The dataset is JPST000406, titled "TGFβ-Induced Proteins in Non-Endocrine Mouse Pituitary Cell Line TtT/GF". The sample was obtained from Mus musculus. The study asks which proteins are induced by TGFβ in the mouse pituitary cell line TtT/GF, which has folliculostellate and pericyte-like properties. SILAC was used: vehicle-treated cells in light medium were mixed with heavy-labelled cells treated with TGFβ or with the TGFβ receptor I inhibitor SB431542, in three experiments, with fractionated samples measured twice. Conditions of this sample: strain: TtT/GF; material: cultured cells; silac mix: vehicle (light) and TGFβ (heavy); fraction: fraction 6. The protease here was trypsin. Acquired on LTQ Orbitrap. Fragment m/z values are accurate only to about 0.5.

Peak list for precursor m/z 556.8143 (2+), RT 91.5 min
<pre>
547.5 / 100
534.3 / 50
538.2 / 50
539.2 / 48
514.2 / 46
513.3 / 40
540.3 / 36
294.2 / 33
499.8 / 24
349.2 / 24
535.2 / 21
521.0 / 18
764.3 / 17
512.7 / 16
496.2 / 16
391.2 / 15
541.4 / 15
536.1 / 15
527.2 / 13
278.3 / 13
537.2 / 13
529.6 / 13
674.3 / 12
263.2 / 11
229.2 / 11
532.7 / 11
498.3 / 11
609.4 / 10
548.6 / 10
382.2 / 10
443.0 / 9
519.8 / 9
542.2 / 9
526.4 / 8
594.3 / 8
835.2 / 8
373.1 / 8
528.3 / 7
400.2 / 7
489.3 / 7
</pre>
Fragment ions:
278.3 → y2
349.2 → y3
496.2 → y4
609.4 → y5
263.2 → b2
764.3 → b6
547.5 → parent-H2O++
Putative peptide: DFLQLFAPR(+6)
Posterior probability: 95%
Close rivals: none found
Modifications: a heavy SILAC label on R9; Formula: C47[13C]6H79N13O13; Calculated mass: 1111.6122 Da; Explained intensity: 24%; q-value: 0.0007; Source protein: Transforming growth factor beta-1-induced transcript 1 protein (Tgfb1i1, Q62219); Species: Mus musculus; Measured neutral mass: 1111.614 Da; Order not shown by the fragments: D1-F2, L3-Q4, P8-R9